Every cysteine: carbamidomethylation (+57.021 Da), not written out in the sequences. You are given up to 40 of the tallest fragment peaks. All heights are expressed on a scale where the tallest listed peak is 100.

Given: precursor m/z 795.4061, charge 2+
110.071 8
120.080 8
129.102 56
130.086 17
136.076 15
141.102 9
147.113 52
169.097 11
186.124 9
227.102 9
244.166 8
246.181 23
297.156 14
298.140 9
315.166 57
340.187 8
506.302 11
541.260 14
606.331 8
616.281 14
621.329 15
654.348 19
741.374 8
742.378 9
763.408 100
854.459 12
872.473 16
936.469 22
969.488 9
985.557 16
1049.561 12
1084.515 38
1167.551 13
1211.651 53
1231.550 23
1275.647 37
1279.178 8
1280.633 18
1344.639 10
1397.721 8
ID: KGEPELSLDDM[Oxidation]LVK
Confidence: very strong
Modified residues: oxidation on M11
Calculated monoisotopic mass: 1588.8018 Da
Matched intensity: 91%
Bonds covered: 11 of 13
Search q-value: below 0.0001
Observed mass: 1588.798 Da
Order taken from the database: K1-G2, P4-E5
Ions assigned:
m/z 129.102: y(1)-H2O
m/z 130.086: y(1)-NH3
m/z 147.113: y(1)
m/z 169.097: b(2)-NH3
m/z 186.124: b(2)
m/z 227.102: EP internal
m/z 246.181: y(2)
m/z 297.156: b(3)-H2O
m/z 298.140: b(3)-NH3
m/z 315.166: b(3)
m/z 340.187: PEL internal
m/z 506.302: y(4)
m/z 541.260: b(5)
m/z 616.281: b(11)++
m/z 621.329: y(5)
m/z 654.348: b(6)
m/z 741.374: b(7)
m/z 763.408: parent-CH4SO++
m/z 854.459: b(8)
m/z 872.473: y(8)-CH4SO
m/z 936.469: y(8)
m/z 969.488: b(9)
m/z 985.557: y(9)-CH4SO
m/z 1049.561: y(9)
m/z 1084.515: b(10)
m/z 1167.551: b(11)-CH4SO
m/z 1211.651: y(11)-CH4SO
m/z 1231.550: b(11)
m/z 1275.647: y(11)
m/z 1280.633: b(12)-CH4SO
m/z 1344.639: b(12)
m/z 1397.721: y(13)-CH4SO

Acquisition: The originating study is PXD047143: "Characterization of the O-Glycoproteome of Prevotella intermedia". The sample was obtained from Prevotella intermedia ATCC 25611 = DSM 20706. The digesting enzyme was trypsin. Instrument of acquisition: Orbitrap Fusion Lumos.